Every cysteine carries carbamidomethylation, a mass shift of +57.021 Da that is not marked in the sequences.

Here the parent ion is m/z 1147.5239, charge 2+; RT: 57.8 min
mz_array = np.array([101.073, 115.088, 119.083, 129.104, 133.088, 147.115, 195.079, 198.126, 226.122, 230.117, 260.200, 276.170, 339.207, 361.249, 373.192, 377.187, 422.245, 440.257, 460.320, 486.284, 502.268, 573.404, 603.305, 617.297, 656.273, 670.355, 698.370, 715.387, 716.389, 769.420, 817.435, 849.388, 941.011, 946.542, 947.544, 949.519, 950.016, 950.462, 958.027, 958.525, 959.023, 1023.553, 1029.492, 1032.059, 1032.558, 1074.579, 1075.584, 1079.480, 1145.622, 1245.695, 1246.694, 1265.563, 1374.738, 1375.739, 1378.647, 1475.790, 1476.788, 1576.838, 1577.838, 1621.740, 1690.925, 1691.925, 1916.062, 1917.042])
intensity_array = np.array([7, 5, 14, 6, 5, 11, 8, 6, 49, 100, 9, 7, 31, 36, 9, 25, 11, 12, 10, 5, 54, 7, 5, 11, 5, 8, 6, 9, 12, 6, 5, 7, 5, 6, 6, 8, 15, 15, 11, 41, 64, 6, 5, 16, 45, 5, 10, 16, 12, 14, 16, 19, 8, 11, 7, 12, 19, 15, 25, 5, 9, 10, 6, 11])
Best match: GLGEMNADQLWETTMDPETR (90%)
Calculated monoisotopic mass: 2292.9991 Da | Precursor mass error: +14.9 ppm | Intensity explained: 14% | Backbone bonds with an ion: 8 of 19 | Order taken from the database: G1-A7, D8-Q9, E12-T13, T14-M15, P17-E18, T19-R20
Ions assigned: [(101.073, "Imm-Q"), (276.170, "y2"), (502.268, "y4"), (617.297, "y5"), (656.273, "b7-NH3"), (849.388, "y7"), (1079.480, "y9"), (1265.563, "y10"), (1378.647, "y11"), (1621.740, "y13")]

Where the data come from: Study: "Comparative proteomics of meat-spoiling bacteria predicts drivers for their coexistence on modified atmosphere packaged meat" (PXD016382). enzyme=trypsin. Instrument and fragmentation method: Q Exactive HF-X, HCD.